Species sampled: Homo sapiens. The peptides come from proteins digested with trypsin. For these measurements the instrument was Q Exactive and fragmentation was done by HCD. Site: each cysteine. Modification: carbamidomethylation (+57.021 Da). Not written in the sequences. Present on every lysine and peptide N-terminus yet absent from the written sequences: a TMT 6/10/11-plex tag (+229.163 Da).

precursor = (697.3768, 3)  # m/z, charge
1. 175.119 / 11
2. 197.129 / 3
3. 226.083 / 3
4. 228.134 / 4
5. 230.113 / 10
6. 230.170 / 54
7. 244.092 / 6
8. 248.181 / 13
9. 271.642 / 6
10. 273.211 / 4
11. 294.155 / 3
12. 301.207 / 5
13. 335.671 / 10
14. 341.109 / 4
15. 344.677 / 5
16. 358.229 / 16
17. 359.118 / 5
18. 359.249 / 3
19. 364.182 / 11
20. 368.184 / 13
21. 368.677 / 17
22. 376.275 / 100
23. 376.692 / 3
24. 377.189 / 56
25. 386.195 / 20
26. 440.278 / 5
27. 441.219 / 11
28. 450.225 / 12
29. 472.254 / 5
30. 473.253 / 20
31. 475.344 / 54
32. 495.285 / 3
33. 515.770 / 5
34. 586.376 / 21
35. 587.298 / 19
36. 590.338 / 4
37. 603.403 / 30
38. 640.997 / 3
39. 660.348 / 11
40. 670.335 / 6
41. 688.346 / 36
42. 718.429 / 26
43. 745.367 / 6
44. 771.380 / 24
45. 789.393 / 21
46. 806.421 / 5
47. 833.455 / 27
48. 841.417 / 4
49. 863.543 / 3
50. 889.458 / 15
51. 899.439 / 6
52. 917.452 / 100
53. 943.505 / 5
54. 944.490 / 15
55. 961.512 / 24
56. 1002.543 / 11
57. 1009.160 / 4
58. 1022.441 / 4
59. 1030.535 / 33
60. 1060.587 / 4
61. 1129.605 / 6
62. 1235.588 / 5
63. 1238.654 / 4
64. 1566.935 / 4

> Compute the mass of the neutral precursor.
Evaluating 3 × (m/z − 1.00728) gives 2089.109 Da.

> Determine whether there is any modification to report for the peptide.
No modification to report.

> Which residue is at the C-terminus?
K, lysine.

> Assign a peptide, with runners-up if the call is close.
QDNTTQLVQDDQVK [very strong]

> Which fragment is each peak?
{"917.45": "b6", "376.28": "y1", "230.17": "tag ion", "475.34": "y2", "688.35": "b4", "1030.54": "b7", "603.40": "y3", "833.46": "y5", "718.43": "y4", "771.38": "b5-H2O", "961.51": "y6", "586.38": "y3-NH3", "789.39": "b5", "473.25": "b2", "587.30": "b3", "358.23": "b1", "944.49": "y6-NH3", "889.46": "a6", "1002.54": "a7", "660.35": "a4", "230.11": "TQ internal", "244.09": "QD internal", "899.44": "b6-H2O", "670.34": "b4-H2O", "1129.61": "b8", "943.51": "y6-H2O", "472.25": "y6-H2O 2+", "359.12": "QDD internal", "1060.59": "y7", "228.13": "VQ internal", "359.25": "y1-NH3"}